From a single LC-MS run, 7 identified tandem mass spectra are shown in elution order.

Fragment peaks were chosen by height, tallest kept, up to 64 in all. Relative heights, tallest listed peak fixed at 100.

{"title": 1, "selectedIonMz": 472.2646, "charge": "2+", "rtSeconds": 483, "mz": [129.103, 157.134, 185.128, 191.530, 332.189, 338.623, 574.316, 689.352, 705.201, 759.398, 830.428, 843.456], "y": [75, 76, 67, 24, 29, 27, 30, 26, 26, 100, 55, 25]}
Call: LAANIEQGK (99%)
Modifications: none | Bond coverage: 4 of 8 | Taxon: Eubacterium maltosivorans | Residues the ladder does not order: A3-N4, I5-E6, Q7-K9
Identified fragments: 129.103 is y1-H2O, 157.134 is a2, 185.128 is b2, 332.189 is y3, 574.316 is y5, 759.398 is y7, 830.428 is y8

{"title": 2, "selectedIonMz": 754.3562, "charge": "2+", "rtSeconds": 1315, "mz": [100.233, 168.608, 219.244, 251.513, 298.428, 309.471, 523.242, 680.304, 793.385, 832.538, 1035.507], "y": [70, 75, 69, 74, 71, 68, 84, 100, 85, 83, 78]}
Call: NETQIELSMTDAR (90%)
Modifications: none | Bond coverage: 3 of 12 | Taxon: Eubacterium maltosivorans | Residues the ladder does not order: N1-Q4, I5-E6, S8-R13
Identified fragments: 680.304 is y6, 793.385 is y7, 1035.507 is y9

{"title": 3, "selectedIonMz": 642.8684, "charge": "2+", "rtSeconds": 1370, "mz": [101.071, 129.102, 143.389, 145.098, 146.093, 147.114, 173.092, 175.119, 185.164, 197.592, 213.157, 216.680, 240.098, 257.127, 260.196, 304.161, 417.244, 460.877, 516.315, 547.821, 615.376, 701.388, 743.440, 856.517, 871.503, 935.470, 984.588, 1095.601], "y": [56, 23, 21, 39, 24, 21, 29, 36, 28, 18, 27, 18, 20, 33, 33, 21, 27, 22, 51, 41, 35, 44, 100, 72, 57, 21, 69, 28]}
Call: TAQQLQVVLER (99%)
Modifications: none | Bond coverage: 9 of 10 | Taxon: Eubacterium maltosivorans | Residues the ladder does not order: T1-A2
Identified fragments: 101.071 is immonium Q, 145.098 is a2, 173.092 is b2, 175.119 is y1, 304.161 is y2, 417.244 is y3, 516.315 is y4, 547.821 is y9-H2O²⁺, 615.376 is y5, 743.440 is y6, 856.517 is y7, 984.588 is y8, 1095.601 is y9-NH3

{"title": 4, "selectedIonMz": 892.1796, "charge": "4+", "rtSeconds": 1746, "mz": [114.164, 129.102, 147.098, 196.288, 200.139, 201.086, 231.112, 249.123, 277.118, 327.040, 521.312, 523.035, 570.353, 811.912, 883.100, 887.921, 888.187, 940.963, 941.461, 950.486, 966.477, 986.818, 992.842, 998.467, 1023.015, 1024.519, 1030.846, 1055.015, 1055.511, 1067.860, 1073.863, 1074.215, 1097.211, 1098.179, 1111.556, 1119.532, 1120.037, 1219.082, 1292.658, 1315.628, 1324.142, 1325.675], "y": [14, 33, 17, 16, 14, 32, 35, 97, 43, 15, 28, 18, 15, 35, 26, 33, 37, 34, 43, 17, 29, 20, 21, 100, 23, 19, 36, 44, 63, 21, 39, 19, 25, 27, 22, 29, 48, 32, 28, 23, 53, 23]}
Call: EFAENEAKPIAQEIDEEERFPQETVDKM(ox)VK (90%)
Modifications: oxidation on M28 | Bond coverage: 9 of 29 | Taxon: Eubacterium maltosivorans | Residues the ladder does not order: E1-F2, A3-K8, P9-I10, A11-Q12, E18-D26, K27-K30
Identified fragments: 129.102 is y1-H2O, 200.139 is int(AK), 201.086 is int(AE), 249.123 is a2, 277.118 is b2, 521.312 is y4, 811.912 is y13²⁺, 883.100 is y22³⁺, 887.921 is precursor-NH3⁴⁺, 940.963 is y15²⁺, 941.461 is y15²⁺ iso1, 998.467 is y16²⁺, 1023.015 is y17-CH4SO²⁺, 1055.015 is y17²⁺, 1055.511 is y17²⁺ iso1, 1097.211 is y28³⁺, 1119.532 is y18²⁺, 1120.037 is y18²⁺ iso1, 1219.082 is y20²⁺, 1315.628 is y22-NH3²⁺, 1324.142 is y22²⁺

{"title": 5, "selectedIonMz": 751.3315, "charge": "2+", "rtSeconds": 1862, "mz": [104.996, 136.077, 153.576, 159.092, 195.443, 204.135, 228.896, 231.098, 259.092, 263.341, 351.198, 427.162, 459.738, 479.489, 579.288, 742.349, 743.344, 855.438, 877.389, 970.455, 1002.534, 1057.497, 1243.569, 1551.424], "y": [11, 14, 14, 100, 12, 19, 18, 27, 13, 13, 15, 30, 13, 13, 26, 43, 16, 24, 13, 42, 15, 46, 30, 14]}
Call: EEWSDLYNNFGK (99%)
Modifications: none | Bond coverage: 8 of 11 | Taxon: Eubacterium maltosivorans | Residues the ladder does not order: G11-K12
Identified fragments: 136.077 is immonium Y, 159.092 is immonium W, 204.135 is y2, 231.098 is a2, 259.092 is b2, 351.198 is y3, 427.162 is b3-H2O, 579.288 is y5, 742.349 is y6, 855.438 is y7, 970.455 is y8, 1057.497 is y9, 1243.569 is y10

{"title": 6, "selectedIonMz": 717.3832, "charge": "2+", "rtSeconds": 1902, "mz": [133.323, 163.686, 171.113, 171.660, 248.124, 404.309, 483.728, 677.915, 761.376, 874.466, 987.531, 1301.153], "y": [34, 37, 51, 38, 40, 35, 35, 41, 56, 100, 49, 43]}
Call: AVEFILERVETQ (90%)
Modifications: none | Bond coverage: 5 of 11 | Taxon: Eubacterium maltosivorans | Residues the ladder does not order: A1-V2, E3-F4, E7-E10, T11-Q12
Identified fragments: 171.113 is b2, 248.124 is y2, 761.376 is y6, 874.466 is y7, 987.531 is y8

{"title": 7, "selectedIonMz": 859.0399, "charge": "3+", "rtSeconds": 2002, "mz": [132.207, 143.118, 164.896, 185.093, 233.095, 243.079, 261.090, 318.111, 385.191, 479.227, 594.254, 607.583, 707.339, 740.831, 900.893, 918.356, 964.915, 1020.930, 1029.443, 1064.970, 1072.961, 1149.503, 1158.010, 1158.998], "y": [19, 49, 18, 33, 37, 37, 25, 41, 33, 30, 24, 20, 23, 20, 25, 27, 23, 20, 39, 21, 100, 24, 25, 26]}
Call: EMGISEEDFNSHYESLLDNSMK (90%)
Modifications: none | Bond coverage: 8 of 21 | Taxon: Eubacterium maltosivorans | Residues the ladder does not order: E1-M2, E7-L16, N19-K22
Identified fragments: 233.095 is a2, 243.079 is b2-H2O, 261.090 is b2, 318.111 is b3, 479.227 is y4, 594.254 is y5, 707.339 is y6, 964.915 is y16²⁺, 1020.930 is y17-NH3²⁺, 1029.443 is y17²⁺, 1072.961 is y18²⁺, 1149.503 is y20-NH3²⁺, 1158.010 is y20²⁺

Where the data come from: Sample: Eubacterium maltosivorans. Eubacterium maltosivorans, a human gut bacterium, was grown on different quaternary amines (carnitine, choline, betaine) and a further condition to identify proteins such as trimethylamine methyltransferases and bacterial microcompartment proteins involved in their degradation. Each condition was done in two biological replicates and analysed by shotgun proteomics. Cell pellets were sonicated, reduced (DTT), denatured (urea), alkylated (acrylamide), cleaned up by PAC on speedbeads, trypsin-digested overnight; peptides analysed by nanoLC-MS/MS on an Orbitrap Exploris 480. Experimental condition: material: cells; medium: basal medium with 2.5 g/L peptone and 2.5 g/L yeast extract; treatment: betaine; dose: 20 mM; time: late exponential phase. Protein digestion was performed with trypsin. Mass spectrometer Orbitrap Exploris 480, fragmentation HCD.